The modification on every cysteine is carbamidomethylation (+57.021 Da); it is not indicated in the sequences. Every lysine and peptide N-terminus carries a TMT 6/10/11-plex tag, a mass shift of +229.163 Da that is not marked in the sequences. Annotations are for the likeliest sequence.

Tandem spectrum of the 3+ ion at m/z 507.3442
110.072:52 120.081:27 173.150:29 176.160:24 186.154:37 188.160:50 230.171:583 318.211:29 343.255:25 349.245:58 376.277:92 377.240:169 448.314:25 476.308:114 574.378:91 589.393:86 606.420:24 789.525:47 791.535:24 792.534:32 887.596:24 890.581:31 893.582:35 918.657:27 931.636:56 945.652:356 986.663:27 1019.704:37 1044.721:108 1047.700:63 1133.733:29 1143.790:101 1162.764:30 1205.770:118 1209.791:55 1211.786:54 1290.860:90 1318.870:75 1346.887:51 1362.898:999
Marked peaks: 120.081 (immonium F) | 230.171 (whole tag) | 349.245 (a1) | 376.277 (y1) | 377.240 (b1) | 448.314 (a2) | 476.308 (b2) | 574.378 (y3) | 589.393 (b3) | 931.636 (y4) | 1019.704 (a5) | 1044.721 (y5) | 1047.700 (b5) | 1143.790 (y6)
ID: FVLKTPK
How sure: 0.99
Other contenders: none close
Modified residues: only the fixed ones
Backbone bonds with an ion: 6 of 6
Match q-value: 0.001
Protein match: Histidine--tRNA ligase, cytoplasmic (HARS1, P12081)
Taxon: Homo sapiens
Order taken from the database: none

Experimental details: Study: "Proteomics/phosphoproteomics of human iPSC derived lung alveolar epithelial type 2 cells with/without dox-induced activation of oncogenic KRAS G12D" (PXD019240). Taxon: Homo sapiens. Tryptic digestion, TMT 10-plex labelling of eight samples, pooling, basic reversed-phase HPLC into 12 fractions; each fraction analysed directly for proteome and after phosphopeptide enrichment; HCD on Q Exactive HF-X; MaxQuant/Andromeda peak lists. Sample conditions: strain: iPSC line with NKX2-1 GFP and SFTPC tdTomato reporters; material: iPSC-derived alveolar epithelial type 2 cells; genotype: doxycycline-inducible KRAS G12D in AAVS1; extract: whole proteome; tmt mix: doxycycline vs vehicle. Proteins were digested with trypsin. Tandem mass spectra were obtained on Q Exactive HF-X. Peaks come from MaxQuant's processed lists, in which most multiply charged fragments are given as 1+.